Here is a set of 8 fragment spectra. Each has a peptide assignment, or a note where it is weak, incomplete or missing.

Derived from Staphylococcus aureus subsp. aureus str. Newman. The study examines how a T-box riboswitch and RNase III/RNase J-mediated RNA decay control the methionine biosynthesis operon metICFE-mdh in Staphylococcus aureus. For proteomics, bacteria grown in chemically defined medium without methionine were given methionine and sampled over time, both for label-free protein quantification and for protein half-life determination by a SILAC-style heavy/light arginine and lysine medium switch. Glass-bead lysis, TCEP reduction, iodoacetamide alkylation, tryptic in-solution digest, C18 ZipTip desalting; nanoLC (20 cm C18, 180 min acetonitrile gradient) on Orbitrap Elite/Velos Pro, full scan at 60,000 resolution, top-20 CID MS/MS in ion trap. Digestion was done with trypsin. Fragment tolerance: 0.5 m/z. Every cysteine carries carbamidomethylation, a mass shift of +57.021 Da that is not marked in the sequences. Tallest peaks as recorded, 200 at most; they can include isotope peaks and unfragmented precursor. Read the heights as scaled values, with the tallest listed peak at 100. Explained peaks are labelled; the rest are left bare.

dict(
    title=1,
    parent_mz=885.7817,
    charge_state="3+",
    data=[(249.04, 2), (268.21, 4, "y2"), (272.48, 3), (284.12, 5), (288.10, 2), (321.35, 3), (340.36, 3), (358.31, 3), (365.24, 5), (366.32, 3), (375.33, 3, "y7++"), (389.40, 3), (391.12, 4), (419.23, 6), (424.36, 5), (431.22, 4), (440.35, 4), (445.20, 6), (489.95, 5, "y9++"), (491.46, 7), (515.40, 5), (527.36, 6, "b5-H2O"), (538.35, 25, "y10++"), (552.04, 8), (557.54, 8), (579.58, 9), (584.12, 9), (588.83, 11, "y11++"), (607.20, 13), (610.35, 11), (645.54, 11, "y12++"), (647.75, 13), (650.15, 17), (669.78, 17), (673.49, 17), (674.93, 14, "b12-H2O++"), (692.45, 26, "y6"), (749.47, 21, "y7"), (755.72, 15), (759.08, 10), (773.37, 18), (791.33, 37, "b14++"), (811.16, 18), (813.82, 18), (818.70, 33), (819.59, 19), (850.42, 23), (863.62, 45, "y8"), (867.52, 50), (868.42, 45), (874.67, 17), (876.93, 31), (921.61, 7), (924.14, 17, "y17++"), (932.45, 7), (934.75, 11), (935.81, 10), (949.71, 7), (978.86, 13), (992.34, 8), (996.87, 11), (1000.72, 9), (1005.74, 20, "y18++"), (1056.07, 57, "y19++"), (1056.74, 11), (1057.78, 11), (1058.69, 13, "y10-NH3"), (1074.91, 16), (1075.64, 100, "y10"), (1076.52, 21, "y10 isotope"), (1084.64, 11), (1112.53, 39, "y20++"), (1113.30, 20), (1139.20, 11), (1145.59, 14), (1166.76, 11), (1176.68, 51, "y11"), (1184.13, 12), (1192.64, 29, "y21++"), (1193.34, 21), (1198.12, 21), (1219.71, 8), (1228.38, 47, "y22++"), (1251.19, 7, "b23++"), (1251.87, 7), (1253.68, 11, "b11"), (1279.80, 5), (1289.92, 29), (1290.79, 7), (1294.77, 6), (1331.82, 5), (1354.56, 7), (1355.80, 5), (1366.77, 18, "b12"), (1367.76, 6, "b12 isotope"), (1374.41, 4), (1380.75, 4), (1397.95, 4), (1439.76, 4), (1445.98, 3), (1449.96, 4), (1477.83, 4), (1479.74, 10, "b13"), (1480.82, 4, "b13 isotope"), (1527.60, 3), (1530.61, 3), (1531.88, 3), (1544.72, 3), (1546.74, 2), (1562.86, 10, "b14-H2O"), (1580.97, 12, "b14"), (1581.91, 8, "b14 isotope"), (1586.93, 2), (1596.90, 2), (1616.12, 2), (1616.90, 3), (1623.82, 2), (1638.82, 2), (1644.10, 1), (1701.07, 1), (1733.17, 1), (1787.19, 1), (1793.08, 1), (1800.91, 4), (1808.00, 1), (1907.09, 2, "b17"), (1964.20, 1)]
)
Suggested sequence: SIACLTYSGHYIITPDNGSLSHIK[Label:13C(6)15N(2)]
Confidence: 99%
Other contenders: n/a
Error: -0.8 ppm; Bond coverage: 16 of 23; Protein: Uncharacterized protein (NWMN_2584, A0A0H3KAS3); Species: Staphylococcus aureus; Order taken from the database: S1-I2, S8-Y11, S19-H22

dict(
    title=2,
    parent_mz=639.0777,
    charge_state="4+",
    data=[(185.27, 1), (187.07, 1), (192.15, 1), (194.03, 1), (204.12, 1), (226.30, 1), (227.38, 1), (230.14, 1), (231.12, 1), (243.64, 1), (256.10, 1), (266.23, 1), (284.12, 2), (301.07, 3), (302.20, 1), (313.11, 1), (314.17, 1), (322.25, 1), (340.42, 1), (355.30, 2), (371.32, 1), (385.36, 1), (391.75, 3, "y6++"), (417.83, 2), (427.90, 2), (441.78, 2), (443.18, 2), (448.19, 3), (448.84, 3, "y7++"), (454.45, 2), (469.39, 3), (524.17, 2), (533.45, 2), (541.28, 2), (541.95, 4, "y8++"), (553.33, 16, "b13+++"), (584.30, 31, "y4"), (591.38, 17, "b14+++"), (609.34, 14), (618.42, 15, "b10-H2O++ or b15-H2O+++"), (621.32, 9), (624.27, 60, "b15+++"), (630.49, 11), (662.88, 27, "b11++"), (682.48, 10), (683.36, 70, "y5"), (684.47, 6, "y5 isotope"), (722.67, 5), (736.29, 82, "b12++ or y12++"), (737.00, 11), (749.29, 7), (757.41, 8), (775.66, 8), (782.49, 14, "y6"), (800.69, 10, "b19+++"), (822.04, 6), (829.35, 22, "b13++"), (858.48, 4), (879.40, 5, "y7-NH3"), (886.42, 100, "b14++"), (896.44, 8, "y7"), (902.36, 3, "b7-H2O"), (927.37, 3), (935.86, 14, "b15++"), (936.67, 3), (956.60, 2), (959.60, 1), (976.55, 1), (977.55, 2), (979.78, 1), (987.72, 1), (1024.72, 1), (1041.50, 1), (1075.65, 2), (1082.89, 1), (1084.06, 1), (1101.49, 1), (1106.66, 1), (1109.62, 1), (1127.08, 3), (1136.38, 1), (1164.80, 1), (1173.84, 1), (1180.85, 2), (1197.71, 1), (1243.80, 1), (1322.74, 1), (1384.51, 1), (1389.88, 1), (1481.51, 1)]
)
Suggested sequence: YQNK[Label:13C(6)15N(2)]R[Label:13C(6)15N(4)]PDYIGAFWNVVNWEK[Label:13C(6)15N(2)]
Confidence: 90%
Other contenders: n/a
Error: +0.2 ppm; Bond coverage: 7 of 19; Protein: Superoxide dismutase [Mn/Fe] 1 (sodA, P0A0J1); Species: Staphylococcus aureus; Order taken from the database: Y1-A11, N17-E19

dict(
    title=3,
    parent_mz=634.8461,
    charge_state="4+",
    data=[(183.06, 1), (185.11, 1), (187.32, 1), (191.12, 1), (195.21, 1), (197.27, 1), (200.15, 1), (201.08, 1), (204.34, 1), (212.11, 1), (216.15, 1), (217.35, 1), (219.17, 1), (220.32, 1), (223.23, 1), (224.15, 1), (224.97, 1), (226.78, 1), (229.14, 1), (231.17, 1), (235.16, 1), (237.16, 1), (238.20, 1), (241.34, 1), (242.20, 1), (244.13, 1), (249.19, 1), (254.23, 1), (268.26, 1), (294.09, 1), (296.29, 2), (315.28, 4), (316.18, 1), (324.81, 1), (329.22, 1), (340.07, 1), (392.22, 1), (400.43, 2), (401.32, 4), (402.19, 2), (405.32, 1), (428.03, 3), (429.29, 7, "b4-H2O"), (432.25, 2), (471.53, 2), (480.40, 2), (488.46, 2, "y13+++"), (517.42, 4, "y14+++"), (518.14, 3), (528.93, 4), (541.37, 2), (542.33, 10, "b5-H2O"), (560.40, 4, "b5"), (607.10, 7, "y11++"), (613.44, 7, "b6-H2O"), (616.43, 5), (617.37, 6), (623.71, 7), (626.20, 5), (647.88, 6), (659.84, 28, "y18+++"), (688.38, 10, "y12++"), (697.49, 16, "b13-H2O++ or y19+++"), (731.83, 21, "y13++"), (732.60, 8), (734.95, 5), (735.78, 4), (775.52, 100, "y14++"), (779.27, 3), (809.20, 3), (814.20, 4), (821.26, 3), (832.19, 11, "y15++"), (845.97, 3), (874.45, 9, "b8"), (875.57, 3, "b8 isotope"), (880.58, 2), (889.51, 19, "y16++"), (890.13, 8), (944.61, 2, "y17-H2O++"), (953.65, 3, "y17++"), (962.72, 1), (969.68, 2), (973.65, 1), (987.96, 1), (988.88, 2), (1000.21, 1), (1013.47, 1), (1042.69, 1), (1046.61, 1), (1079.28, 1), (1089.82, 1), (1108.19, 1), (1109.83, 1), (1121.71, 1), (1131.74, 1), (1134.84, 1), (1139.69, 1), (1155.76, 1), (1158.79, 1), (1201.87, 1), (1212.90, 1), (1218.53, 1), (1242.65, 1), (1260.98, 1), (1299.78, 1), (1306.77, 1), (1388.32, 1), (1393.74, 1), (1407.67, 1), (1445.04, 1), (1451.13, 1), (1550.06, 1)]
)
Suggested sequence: EGFLLAQDISSYSLTIVAHEAK[Label:13C(6)15N(2)]K[Label:13C(6)15N(2)]
Confidence: 90%
Other contenders: n/a
Error: -0.1 ppm; Bond coverage: 8 of 22; Protein: Enoyl-[acyl-carrier-protein] reductase [NADPH] (NWMN_0881, A0A0H3K7V7); Species: Staphylococcus aureus; Order taken from the database: E1-L5, S13-K23

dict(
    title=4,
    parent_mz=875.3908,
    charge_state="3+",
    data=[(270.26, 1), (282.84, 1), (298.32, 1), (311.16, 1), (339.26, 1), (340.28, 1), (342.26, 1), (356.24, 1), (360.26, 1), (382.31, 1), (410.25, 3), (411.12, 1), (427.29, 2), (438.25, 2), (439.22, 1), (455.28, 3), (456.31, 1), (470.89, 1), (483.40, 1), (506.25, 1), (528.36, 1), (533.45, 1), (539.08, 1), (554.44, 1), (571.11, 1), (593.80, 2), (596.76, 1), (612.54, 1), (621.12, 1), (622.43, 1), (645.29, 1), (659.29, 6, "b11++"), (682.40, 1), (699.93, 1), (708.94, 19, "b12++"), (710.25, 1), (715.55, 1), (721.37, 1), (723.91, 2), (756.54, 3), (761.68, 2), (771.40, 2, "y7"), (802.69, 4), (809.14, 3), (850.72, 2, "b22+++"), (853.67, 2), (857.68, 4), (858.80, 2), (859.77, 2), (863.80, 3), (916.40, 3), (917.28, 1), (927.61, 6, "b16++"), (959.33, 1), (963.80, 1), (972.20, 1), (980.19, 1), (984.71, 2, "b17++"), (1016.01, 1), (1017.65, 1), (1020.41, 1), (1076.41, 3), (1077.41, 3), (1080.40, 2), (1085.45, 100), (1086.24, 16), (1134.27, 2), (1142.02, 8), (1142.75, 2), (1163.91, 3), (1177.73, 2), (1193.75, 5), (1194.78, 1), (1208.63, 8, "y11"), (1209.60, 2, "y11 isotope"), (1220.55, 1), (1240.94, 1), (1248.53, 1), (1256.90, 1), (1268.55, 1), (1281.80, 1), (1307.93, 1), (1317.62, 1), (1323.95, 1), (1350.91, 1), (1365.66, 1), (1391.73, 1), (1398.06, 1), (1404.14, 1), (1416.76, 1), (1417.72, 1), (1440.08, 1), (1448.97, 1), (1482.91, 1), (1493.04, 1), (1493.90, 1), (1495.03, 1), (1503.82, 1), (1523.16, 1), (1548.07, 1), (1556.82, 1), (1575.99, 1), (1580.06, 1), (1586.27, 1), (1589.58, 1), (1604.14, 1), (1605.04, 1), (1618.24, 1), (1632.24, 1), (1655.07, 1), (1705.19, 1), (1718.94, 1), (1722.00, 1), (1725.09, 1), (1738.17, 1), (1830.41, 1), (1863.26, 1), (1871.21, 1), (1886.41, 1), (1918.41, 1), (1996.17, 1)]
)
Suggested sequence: HTTQHGYTEMMVPQLVNADTMYG
Confidence: 90%
Other contenders: n/a
Error: +0.0 ppm; Bond coverage: 5 of 22; Protein: Serine--tRNA ligase (serS, A6QD48); Species: Staphylococcus aureus; Order taken from the database: H1-M11, P13-V16, A18-Y22

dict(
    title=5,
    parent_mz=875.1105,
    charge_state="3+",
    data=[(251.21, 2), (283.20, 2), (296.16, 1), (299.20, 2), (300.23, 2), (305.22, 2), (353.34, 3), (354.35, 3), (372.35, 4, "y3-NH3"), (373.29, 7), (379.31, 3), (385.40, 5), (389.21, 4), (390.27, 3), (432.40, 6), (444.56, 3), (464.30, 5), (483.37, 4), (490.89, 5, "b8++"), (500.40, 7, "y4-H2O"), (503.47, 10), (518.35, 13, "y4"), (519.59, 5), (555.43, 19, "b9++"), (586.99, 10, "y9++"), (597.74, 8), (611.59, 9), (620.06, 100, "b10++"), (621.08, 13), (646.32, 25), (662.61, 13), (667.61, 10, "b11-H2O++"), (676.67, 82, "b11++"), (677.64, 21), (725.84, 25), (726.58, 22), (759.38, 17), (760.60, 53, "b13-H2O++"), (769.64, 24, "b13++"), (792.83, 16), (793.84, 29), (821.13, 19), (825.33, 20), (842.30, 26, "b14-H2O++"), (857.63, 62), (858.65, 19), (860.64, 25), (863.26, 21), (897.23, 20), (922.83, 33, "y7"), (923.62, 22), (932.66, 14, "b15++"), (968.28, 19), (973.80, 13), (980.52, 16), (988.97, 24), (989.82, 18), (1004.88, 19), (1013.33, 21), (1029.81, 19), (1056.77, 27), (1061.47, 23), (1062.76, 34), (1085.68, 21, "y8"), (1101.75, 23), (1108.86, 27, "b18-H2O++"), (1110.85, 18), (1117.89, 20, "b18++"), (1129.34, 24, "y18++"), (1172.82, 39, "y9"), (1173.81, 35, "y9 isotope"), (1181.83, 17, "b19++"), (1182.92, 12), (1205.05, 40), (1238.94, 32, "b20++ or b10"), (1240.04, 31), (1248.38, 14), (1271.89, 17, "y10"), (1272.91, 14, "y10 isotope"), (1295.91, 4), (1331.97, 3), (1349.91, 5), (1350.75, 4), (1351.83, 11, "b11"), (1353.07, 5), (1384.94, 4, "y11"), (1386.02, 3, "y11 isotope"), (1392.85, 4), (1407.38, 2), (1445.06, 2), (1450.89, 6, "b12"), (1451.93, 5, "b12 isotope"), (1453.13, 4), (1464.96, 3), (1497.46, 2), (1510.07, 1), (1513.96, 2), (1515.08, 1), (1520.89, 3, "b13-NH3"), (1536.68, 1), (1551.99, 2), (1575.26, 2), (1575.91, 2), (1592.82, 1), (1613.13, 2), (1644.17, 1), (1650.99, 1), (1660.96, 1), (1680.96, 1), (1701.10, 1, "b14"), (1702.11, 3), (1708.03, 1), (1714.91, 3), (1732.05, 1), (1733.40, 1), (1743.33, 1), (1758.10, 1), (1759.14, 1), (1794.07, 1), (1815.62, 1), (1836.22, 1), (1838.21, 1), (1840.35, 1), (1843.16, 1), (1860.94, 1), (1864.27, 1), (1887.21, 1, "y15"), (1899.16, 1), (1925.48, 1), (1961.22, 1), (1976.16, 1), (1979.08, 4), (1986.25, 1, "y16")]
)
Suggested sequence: HIDRDVIMEELVSYYLKEQNK via the M+1 peak
Confidence: 99%
Other contenders: n/a
Bond coverage: 14 of 20; Protein: UPF0297 protein NWMN_1518 (NWMN_1518, A6QHF8); Species: Staphylococcus aureus; Order taken from the database: H1-D3, R4-D5, I7-M8, L16-K17, N20-K21

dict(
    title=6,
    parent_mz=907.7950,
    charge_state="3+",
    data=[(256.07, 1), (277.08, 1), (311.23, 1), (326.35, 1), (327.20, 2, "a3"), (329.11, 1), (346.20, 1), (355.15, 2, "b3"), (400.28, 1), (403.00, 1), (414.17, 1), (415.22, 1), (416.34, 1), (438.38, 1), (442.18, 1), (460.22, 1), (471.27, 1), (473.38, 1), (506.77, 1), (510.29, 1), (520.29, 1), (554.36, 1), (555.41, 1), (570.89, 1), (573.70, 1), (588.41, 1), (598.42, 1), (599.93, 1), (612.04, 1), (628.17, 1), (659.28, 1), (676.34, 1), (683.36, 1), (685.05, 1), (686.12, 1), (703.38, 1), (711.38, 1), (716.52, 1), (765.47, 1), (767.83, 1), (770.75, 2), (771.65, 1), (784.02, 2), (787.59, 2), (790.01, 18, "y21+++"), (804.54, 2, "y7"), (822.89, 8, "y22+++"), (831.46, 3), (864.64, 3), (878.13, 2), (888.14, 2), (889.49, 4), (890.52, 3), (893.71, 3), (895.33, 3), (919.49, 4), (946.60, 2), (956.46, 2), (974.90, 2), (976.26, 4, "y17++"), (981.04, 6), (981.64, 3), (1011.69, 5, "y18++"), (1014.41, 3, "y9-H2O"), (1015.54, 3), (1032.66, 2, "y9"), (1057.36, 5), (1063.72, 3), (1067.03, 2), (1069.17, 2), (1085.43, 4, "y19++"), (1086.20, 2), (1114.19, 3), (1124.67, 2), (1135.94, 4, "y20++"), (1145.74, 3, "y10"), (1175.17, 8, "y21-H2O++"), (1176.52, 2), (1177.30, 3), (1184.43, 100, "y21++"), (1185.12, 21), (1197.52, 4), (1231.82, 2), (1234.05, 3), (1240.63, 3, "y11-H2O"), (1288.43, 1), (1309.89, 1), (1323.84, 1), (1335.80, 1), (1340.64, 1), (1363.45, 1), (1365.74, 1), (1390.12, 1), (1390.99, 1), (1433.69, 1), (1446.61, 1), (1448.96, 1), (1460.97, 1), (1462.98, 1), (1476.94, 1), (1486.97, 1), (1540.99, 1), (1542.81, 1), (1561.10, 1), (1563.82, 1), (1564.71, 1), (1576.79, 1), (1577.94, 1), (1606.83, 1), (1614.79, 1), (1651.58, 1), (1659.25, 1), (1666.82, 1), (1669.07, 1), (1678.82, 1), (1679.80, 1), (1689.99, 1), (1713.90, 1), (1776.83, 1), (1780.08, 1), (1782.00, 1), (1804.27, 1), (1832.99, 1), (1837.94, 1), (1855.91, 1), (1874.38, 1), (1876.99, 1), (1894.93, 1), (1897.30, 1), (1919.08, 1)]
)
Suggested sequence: [Delta:H(2)C(2)]-NDVPTFAICHGPQILIDTDDLKGR
Confidence: 85%
Other contenders: n/a
Error: +1.5 ppm; Bond coverage: 9 of 23; Protein: Uncharacterized protein SAV1875 (SAV1875, P0A0K0); Species: Staphylococcus aureus; Order taken from the database: N1-D2, I8-I14, I16-D17, T18-R24

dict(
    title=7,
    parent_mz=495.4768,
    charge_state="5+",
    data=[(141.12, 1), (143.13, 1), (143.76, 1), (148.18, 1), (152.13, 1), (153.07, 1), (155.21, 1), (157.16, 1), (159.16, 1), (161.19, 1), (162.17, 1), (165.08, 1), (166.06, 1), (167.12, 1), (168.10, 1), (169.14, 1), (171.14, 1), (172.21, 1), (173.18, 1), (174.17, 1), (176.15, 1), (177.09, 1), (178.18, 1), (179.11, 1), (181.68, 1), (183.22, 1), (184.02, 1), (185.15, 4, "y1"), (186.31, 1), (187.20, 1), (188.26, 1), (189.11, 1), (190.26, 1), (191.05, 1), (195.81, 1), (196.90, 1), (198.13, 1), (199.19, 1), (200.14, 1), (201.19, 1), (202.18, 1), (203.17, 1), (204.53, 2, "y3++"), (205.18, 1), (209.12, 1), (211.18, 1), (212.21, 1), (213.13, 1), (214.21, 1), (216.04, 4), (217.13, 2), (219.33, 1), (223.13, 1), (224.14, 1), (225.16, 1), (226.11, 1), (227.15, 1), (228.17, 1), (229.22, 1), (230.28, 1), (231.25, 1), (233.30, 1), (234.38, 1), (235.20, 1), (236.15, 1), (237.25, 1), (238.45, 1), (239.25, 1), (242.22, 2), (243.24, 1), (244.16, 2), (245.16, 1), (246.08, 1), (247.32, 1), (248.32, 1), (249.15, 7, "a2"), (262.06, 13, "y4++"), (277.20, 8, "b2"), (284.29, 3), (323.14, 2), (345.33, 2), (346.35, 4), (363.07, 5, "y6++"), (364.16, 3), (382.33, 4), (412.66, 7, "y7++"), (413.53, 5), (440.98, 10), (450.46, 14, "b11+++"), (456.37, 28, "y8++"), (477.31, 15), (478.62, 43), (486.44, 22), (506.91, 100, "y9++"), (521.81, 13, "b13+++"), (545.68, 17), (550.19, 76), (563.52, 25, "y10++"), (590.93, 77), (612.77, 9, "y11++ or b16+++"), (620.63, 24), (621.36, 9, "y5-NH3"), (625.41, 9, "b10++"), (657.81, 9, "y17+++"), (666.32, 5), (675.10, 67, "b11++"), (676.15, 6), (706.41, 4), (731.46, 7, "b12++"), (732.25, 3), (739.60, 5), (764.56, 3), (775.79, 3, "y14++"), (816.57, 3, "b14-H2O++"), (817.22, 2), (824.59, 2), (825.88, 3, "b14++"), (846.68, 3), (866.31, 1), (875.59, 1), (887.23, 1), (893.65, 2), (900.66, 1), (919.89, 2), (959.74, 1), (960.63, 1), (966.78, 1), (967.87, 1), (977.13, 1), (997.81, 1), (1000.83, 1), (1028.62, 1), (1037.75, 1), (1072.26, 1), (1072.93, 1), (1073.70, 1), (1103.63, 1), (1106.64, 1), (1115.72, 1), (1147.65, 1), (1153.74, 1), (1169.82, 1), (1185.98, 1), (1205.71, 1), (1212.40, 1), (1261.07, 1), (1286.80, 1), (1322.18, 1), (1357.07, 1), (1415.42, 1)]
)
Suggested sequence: IYILFHK[Label:13C(6)15N(2)]PTQVITSVSDDR[Label:13C(6)15N(4)]GR[Label:13C(6)15N(4)]
Confidence: 99%
Other contenders: n/a
Error: -0.3 ppm; Bond coverage: 12 of 20; Protein: Pseudouridine synthase (rluB, A0A0H3K887); Species: Staphylococcus aureus; Order taken from the database: I1-Y2, F5-K7, P8-Q10, S16-D17, R19-G20

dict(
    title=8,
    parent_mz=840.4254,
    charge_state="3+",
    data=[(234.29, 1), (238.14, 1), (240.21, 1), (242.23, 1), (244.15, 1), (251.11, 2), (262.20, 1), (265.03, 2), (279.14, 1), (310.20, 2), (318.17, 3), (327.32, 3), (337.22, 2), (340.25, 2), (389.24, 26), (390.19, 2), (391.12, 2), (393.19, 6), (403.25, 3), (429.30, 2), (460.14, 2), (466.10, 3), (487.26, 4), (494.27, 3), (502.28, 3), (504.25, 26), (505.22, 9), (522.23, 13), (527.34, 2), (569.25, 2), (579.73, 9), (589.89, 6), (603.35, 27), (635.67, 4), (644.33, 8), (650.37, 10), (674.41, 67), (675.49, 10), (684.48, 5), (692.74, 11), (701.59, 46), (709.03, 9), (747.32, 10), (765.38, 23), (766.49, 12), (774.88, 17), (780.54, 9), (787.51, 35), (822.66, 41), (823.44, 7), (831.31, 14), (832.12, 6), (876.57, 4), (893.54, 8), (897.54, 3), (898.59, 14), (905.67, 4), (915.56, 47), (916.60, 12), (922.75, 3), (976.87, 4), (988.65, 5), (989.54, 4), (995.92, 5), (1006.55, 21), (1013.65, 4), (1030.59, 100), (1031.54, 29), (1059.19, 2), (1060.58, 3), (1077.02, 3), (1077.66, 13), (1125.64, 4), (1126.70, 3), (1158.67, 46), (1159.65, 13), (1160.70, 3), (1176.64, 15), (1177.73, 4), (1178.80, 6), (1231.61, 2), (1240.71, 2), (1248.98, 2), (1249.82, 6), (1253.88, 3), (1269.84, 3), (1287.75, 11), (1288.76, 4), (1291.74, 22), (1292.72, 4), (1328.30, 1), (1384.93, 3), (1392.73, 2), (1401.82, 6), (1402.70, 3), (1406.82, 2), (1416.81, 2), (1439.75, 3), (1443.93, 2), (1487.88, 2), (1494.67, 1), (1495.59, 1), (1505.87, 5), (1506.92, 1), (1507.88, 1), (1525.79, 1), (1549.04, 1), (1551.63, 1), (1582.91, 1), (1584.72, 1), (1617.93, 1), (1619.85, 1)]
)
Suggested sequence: unidentified